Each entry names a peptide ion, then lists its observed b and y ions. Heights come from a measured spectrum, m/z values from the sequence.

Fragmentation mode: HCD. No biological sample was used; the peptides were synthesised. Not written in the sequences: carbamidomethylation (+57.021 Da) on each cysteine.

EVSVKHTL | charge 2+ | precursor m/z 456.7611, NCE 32
132.10	18	y(1)
229.12	30	b(2)
233.15	44	y(2)
299.19	5	y(5)++
316.15	6	b(3)
340.69	6	b(6)++
342.71	36	y(6)++
370.21	88	y(3)
391.21	31	b(7)++
392.24	15	y(7)++
498.30	55	y(4)
597.37	17	y(5)
680.37	6	b(6)
684.40	100	y(6)
781.42	13	b(7)
783.47	6	y(7)

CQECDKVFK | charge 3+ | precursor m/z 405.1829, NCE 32
147.11	98	y(1)
197.13	15	y(3)++
261.18	7	y(4)++
289.10	25	b(2)
294.18	100	y(2)
318.69	7	y(5)++
393.25	40	y(3)
398.70	33	y(6)++
418.14	21	b(3)
460.68	3	b(7)++
463.23	10	y(7)++
521.34	21	y(4)
578.17	4	b(4)
636.37	20	y(5)
693.20	8	b(5)
796.40	15	y(6)
821.29	3	b(6)
920.36	2	b(7)

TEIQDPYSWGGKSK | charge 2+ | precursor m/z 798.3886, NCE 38
147.11	10	y(1)
231.10	100	b(2)
234.14	9	y(2)
344.18	11	b(3)
362.24	5	y(3)
419.26	10	y(4)
476.28	27	y(5)
505.26	3	y(9)++
662.36	19	y(6)
749.39	23	y(7)
912.46	9	y(8)
1009.51	63	y(9)
1124.54	15	y(10)
1252.60	4	y(11)

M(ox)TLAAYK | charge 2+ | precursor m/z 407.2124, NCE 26
147.11	27	y(1)
249.09	21	b(2)
283.17	13	y(5)++
310.18	31	y(2)
362.17	6	b(3)
381.21	38	y(3)
433.21	3	b(4)
452.25	100	y(4)
504.25	2	b(5)
565.33	82	y(5)
666.38	23	y(6)

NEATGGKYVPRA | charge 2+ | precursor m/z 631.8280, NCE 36
244.09	89	b(2)
246.16	2	y(2)
315.13	39	b(3)
343.21	46	y(3)
367.22	3	y(6)++
395.73	4	y(7)++
416.18	5	b(4)
424.24	14	y(8)++
442.28	26	y(4)
474.77	32	y(9)++
510.29	29	y(10)++
574.81	9	y(11)++
587.30	3	b(11)++
605.34	70	y(5)
658.32	2	b(7)
733.44	15	y(6)
790.46	32	y(7)
821.38	4	b(8)
847.48	97	y(8)
920.45	3	b(9)
948.53	100	y(9)
1019.56	69	y(10)
1148.61	3	y(11)

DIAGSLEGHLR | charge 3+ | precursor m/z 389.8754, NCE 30
175.12	49	y(1)
213.13	2	y(3)++
229.12	21	b(2)
241.65	5	y(4)++
288.20	21	y(2)
300.16	2	b(3)
306.17	6	y(5)++
362.71	19	y(6)++
406.22	17	y(7)++
425.26	14	y(3)
434.74	26	y(8)++
470.25	14	y(9)++
482.28	93	y(4)
611.33	100	y(5)
724.41	32	y(6)
811.44	16	y(7)
868.46	30	y(8)

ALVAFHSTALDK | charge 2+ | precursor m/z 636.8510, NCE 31
147.11	28	y(1)
185.13	100	b(2)
262.14	34	y(2)
284.20	64	b(3)
355.23	28	b(4)
375.22	10	y(3)
386.20	23	y(7)++
446.26	8	y(4)
459.74	26	y(8)++
495.26	53	y(9)++
502.30	4	b(5)
544.79	81	y(10)++
547.31	14	y(5)
601.33	19	y(11)++
634.34	56	y(6)
639.36	13	b(6)
726.39	4	b(7)
771.40	66	y(7)
827.44	9	b(8)
898.48	12	b(9)
918.47	53	y(8)
989.51	72	y(9)
1011.56	6	b(10)
1088.57	35	y(10)
1126.59	10	b(11)

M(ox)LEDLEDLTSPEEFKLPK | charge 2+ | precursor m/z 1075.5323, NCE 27
244.17	100	y(2)
261.13	36	b(2)
357.25	36	y(3)
390.17	27	b(3)
485.34	9	y(4)
505.20	55	b(4)
618.28	27	b(5)
632.41	18	y(5)
747.32	18	b(6)
862.35	45	b(7)
880.95	18	y(15)++
945.47	18	y(16)++
975.43	27	b(8)
987.55	73	y(8)
1074.58	73	y(9)
1076.48	18	b(9)
1163.51	9	b(10)
1175.63	82	y(10)
1288.71	45	y(11)
1403.74	55	y(12)
1532.78	45	y(13)
1645.87	18	y(14)
1760.90	18	y(15)
1906.90	36	b(16)

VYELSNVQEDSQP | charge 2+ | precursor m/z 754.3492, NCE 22
116.07	100	y(1)
244.13	4	y(2)
263.14	13	b(2)
331.16	3	y(3)
392.18	19	b(3)
446.19	2	y(4)
505.27	13	b(4)
575.23	8	y(5)
592.30	8	b(5)
703.29	22	y(6)
706.34	10	b(6)
802.36	4	y(7)
805.41	44	b(7)
933.47	16	b(8)
1062.51	12	b(9)
1177.54	12	b(10)
1264.57	9	b(11)
1392.63	25	b(12)

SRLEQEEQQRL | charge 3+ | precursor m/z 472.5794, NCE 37
132.10	6	y(1)
243.64	5	b(4)++
244.14	48	b(2)
288.20	23	y(2)
307.67	2	b(5)++
357.22	31	b(3)
372.19	2	b(6)++
416.26	54	y(3)
486.27	100	b(4)
544.32	91	y(4)
614.33	64	b(5)
673.36	51	y(5)
743.37	38	b(6)
802.41	20	y(6)
872.41	9	b(7)

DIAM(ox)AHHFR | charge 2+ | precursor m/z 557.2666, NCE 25
175.12	49	y(1)
229.12	24	b(2)
300.16	24	b(3)
322.19	42	y(2)
407.69	28	y(6)++
443.21	100	y(7)++
447.19	15	b(4)
459.25	56	y(3)
499.75	64	y(8)++
596.31	34	y(4)
655.29	20	b(6)
667.34	51	y(5)
792.35	22	b(7)
814.38	17	y(6)

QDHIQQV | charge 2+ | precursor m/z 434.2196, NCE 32
118.09	57	y(1)
244.09	5	b(2)
246.14	13	y(2)
247.62	6	b(4)++
311.65	22	b(5)++
381.15	100	b(3)
494.24	75	b(4)
622.29	87	b(5)
750.35	14	b(6)

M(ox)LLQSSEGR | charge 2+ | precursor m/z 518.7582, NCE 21
175.12	2	y(1)
232.14	10	y(2)
261.13	68	b(2)
361.18	6	y(3)
374.21	70	b(3)
388.70	6	y(7)++
448.22	17	y(4)
502.27	21	b(4)
535.25	59	y(5)
589.30	5	b(5)
663.31	100	y(6)
776.39	92	y(7)
805.38	3	b(7)
889.47	6	y(8)